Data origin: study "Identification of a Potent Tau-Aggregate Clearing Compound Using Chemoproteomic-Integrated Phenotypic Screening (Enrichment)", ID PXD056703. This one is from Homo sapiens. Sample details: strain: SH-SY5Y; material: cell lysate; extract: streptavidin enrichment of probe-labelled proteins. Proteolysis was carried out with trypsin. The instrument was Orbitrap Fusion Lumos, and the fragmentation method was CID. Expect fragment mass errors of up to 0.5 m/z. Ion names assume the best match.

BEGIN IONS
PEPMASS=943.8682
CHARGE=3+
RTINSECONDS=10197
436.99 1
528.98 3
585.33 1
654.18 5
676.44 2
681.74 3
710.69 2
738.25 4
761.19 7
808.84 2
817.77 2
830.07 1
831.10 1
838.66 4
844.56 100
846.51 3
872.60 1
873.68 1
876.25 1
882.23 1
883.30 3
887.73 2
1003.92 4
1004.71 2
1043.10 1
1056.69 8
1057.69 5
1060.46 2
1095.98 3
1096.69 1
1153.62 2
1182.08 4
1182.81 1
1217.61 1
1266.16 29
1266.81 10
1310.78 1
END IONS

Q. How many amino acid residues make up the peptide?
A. Peptide length = 24 residues.

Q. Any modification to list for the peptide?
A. Yes, it bears a TMT 6/10/11-plex tag on K24.

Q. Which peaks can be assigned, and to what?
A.
1056.69,y8
528.98,y8²⁺
654.18,y10²⁺
761.19,y12²⁺
817.77,y13²⁺
883.30,y14²⁺
1003.92,y16²⁺
1060.46,y17²⁺
1095.98,y18²⁺
1182.08,y20²⁺
1266.16,y22²⁺
844.56,y22³⁺
1057.69,y8 13C

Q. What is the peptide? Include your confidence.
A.
1. WLPAGDALLQMITIHLPSPVTAQK[TMT6plex] (near certain)

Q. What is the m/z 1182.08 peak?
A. m/z 1182.08 represents y20²⁺, namely the last 20 residues (GDALLQMITIHLPSPVTAQK), charge 2+.